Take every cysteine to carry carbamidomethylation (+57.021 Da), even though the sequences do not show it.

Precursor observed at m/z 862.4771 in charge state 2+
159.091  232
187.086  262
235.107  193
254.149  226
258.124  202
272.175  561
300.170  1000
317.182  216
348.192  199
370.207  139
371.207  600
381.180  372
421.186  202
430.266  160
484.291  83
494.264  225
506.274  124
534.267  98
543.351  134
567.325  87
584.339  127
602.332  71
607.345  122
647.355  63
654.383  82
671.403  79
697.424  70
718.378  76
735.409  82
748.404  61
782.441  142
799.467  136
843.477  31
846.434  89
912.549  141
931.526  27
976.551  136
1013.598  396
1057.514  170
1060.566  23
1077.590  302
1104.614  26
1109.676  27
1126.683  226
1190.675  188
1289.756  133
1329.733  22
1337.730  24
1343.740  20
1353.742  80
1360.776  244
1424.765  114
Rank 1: LWAYLTIQQLLSM(ox)K (prob. 0.99)
Monoisotopic mass: 1722.9379 Da | Precursor mass error: +1.0 ppm | Share of listed intensity explained: 82% | Bond coverage: 9 of 13 | Source protein: Inter-alpha-trypsin inhibitor heavy chain H3 (LOC106565822, A0A1S3LD30) | Residues: 567-580 | Observed mass: 1722.940 Da
Fragment ions: 159.091 imm(W) | 235.107 int AY | 258.124 int WA | 272.175 a2+ | 300.170 b2+ | 317.182 y3-CH4SO+ | 348.192 int AYL | 370.207 int IQQ | 371.207 b3+ | 381.180 y3+ | 421.186 int WAY | 430.266 y4-CH4SO+ | 494.264 y4+ | 506.274 a4+ | 534.267 b4+ | 543.351 y5-CH4SO+ | 607.345 y5+ | 647.355 b5+ | 671.403 y6-CH4SO+ | 718.378 y6-NH3+ | 735.409 y6+ | 748.404 b6+ | 799.467 y7-CH4SO+ | 843.477 b7-H2O+ | 846.434 y7-NH3+ | 912.549 y8-CH4SO+ | 976.551 y8+ | 1013.598 y9-CH4SO+ | 1060.566 y9-NH3+ | 1077.590 y9+ | 1126.683 y10-CH4SO+ | 1190.675 y10+ | 1353.742 y11+ | 1360.776 y12-CH4SO+ | 1424.765 y12+

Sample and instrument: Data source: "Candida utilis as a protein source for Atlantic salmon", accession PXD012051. This sample is of Salmo salar origin. Recorded for this sample: material: blood plasma. Digested with trypsin. Data acquired on Q Exactive.